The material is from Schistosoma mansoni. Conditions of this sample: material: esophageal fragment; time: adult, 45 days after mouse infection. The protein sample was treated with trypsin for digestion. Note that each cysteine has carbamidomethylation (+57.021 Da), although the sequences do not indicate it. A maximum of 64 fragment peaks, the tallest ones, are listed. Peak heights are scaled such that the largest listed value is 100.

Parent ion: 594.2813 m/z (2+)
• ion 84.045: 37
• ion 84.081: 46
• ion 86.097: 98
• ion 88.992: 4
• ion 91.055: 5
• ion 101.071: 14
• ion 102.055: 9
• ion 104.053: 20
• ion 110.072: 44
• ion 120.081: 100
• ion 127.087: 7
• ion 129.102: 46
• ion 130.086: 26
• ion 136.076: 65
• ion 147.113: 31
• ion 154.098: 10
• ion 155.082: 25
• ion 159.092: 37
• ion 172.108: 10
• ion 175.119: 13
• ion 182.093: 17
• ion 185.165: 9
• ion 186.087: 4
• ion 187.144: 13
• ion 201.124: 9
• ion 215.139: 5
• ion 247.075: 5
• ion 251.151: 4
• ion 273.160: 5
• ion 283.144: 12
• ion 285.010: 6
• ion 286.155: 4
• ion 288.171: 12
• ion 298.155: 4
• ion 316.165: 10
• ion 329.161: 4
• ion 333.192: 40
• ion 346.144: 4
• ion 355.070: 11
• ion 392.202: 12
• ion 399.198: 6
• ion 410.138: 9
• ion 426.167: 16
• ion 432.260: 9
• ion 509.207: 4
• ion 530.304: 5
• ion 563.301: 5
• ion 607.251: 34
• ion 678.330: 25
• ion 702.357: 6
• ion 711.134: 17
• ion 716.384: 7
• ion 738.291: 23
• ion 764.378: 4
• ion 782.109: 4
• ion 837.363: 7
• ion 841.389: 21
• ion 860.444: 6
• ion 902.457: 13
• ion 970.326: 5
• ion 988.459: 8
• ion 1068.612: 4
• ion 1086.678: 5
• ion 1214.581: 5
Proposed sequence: QAFYDMVWK (0.99)
Elemental formula: C57H78N12O14S | Theoretical neutral mass: 1186.5481 Da | Bond coverage: 7 of 8 | From protein: type I protein arginine methyltransferase (A0A5K4FBJ5) | Position in protein: 90-98 | Protein's organism: Schistosoma mansoni | Neutral mass: 1186.548 Da | Residues the ladder does not order: Q1-A2
Ions assigned: [(84.045, "imm. Q-NH3"), (84.081, "imm. K-NH3"), (101.071, "a1"), (104.053, "imm. M"), (120.081, "imm. F"), (129.102, "y1-H2O"), (130.086, "y1-NH3"), (136.076, "imm. Y"), (147.113, "y1"), (159.092, "imm. W"), (172.108, "a2"), (182.093, "b2-H2O"), (247.075, "internal-DM"), (286.155, "internal-VW"), (316.165, "y2-NH3"), (329.161, "b3-H2O"), (333.192, "y2"), (346.144, "internal-DMV"), (410.138, "internal-YDM"), (426.167, "internal-FYD"), (432.260, "y3"), (509.207, "internal-YDMV"), (563.301, "y4"), (607.251, "b5-H2O"), (678.330, "y5"), (738.291, "b6-H2O"), (837.363, "b7-H2O"), (841.389, "y6"), (988.459, "y7")]